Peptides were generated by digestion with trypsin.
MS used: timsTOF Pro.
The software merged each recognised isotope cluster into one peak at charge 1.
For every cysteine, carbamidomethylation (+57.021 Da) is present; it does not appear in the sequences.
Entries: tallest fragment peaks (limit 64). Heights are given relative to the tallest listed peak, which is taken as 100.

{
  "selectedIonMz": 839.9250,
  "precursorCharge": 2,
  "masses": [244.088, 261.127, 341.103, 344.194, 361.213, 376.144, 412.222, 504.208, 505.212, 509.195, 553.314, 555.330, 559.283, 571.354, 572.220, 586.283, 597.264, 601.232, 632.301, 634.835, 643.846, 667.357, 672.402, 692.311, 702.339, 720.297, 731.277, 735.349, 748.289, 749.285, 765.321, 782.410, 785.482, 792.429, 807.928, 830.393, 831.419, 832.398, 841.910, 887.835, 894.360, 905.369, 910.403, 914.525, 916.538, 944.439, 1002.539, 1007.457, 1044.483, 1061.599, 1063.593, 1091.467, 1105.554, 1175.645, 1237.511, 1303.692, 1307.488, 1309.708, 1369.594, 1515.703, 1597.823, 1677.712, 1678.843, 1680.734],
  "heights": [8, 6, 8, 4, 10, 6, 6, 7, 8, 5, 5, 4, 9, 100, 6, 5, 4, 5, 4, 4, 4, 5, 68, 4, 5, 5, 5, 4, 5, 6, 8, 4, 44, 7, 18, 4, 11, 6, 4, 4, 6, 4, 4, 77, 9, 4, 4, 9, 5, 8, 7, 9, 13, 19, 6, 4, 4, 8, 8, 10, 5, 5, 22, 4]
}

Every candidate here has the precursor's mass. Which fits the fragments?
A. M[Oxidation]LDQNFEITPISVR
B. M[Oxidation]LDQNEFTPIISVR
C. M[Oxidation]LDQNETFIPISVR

M[Oxidation]LDQNFEITPISVR, listed as A. Matched b and y ions by option: 13 for A, 8 for B and 7 for C.

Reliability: secure, 99%
Matched peaks: y3+ = 361.21, y5+ = 571.35, y6+ = 672.40, y7+ = 785.48, y8+ = 914.53, y9+ = 1061.60, y10+ = 1175.65, y11+ = 1303.69, b2+ = 261.13, b4+ = 504.21, b6+ = 765.32, b7+ = 894.36, b8+ = 1007.46, y3-NH3+ = 344.19, y11-NH3++ = 643.85, b5-NH3+ = 601.23, b6-NH3+ = 748.29, b9-NH3+ = 1091.47, prec-CH4SO++ = 807.93, prec-NH3++ = 831.42, prec+ = 1678.84